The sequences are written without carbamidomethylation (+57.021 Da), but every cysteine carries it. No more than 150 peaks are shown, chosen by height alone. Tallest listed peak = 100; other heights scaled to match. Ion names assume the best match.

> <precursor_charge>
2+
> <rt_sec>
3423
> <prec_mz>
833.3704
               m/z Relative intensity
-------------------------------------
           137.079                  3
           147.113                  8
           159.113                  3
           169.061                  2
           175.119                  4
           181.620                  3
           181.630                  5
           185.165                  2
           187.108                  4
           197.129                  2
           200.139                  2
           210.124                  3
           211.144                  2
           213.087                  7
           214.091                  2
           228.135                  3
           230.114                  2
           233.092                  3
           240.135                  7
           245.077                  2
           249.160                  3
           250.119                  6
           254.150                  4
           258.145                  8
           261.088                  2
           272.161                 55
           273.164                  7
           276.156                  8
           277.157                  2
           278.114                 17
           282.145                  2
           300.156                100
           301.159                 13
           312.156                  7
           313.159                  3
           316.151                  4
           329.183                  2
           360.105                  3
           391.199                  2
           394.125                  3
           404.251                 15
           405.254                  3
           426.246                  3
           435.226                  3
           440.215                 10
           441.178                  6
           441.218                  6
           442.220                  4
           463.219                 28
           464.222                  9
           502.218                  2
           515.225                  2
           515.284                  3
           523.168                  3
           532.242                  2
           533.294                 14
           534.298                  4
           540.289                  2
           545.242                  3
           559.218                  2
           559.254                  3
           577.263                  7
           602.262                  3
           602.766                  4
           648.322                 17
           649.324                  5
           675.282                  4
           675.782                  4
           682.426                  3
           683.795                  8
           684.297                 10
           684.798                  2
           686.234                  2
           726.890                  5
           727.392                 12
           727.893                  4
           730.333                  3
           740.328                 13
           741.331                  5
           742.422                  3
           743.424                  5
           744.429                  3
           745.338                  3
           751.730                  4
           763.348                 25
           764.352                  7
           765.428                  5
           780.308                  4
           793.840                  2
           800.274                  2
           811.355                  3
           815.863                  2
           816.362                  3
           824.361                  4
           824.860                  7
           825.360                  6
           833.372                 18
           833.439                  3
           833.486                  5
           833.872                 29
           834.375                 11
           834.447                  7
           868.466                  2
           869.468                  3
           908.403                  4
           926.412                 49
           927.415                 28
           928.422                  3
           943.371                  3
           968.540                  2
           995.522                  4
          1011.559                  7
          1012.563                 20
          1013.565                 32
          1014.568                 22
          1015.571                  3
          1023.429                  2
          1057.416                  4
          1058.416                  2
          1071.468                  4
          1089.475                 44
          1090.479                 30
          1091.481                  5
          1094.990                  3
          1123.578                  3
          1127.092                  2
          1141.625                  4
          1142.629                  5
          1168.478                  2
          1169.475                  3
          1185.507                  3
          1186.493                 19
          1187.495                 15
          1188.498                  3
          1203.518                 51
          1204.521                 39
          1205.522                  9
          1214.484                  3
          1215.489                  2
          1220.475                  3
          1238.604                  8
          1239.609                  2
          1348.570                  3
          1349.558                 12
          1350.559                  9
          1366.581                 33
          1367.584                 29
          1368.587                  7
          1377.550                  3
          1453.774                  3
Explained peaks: 147.113 is y1 +K | 276.156 is y2 +E | 404.251 is y3 +K | 533.294 is y4 +E | 648.322 is y5 +D | 763.348 is y6 +D | 926.412 is y7 +Y | 1089.475 is y8 +Y | 545.242 is y8++ | 1203.518 is y9 +N | 602.262 is y9++ | 1366.581 is y10 +Y | 683.795 is y10++ | 300.156 is b3 +(+27.99)-TGL | 463.219 is b4 +Y | 577.263 is b5 +N | 740.328 is b6 +Y | 258.145 is y2-H2O | 515.284 is y4-H2O | 745.338 is y6-H2O | 908.403 is y7-H2O | 1071.468 is y8-H2O | 1185.507 is y9-H2O | 1186.493 is y9-NH3 | 1348.570 is y10-H2O | 1349.558 is y10-NH3 | 675.282 is y10-NH3++ | 169.061 is b2-H2O | 282.145 is b3-H2O | 559.254 is b5-H2O | 272.161 is a3 | 435.226 is a4 | 824.361 is precursor-H2O++ | 824.860 is precursor-NH3++ | 833.372 is precursor++ | 245.077 is internal DE | 249.160 is internal LY-CO | 250.119 is internal YN-CO | 277.157 is internal LY | 278.114 is internal YN | 360.105 is internal DDE | 391.199 is internal LYN | 394.125 is internal YDD | 441.178 is internal YNY | 502.218 is internal DEKE | 523.168 is internal YDDE | 273.164 is a3 13C | 301.159 is b3 13C | 405.254 is y3 13C | 464.222 is b4 13C | 534.298 is y4 13C | 602.766 is y9++ 13C | 649.324 is y5 13C | 675.782 is y10-NH3++ 13C | 684.297 is y10++ 13C | 684.798 is y10++ 13C2 | 741.331 is b6 13C | 764.352 is y6 13C | 825.360 is precursor-NH3++ 13C | 833.872 is precursor++ 13C | 834.375 is precursor++ 13C2 | 927.415 is y7 13C | 928.422 is y7 13C2 | 1090.479 is y8 13C | 1091.481 is y8 13C2 | 1187.495 is y9-NH3 13C | 1188.498 is y9-NH3 13C2 | 1204.521 is y9 13C | 1205.522 is y9 13C2 | 1350.559 is y10-NH3 13C | 1367.584 is y10 13C | 1368.587 is y10 13C2
Match: (+27.99)-TGLYNYYDDEKEK
Est. probability: 85%
PTMs: formylation on the N-terminus
Formula: C74H104N16O28
Monoisotopic mass: 1664.7206 Da
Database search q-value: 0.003

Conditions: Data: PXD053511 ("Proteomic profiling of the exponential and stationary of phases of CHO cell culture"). Sample organism: Cricetulus griseus. The sample: strain: CHO-K1GS (non-antibody producing); material: cell pellet; medium: CD FortiCHO with 4 mM L-glutamine; treatment: cycloheximide before harvest; dose: 100 µg/ml for 5 min; time: 96 h (exponential phase). Digestion enzyme: trypsin. Instrument: Orbitrap Eclipse; fragmentation: HCD.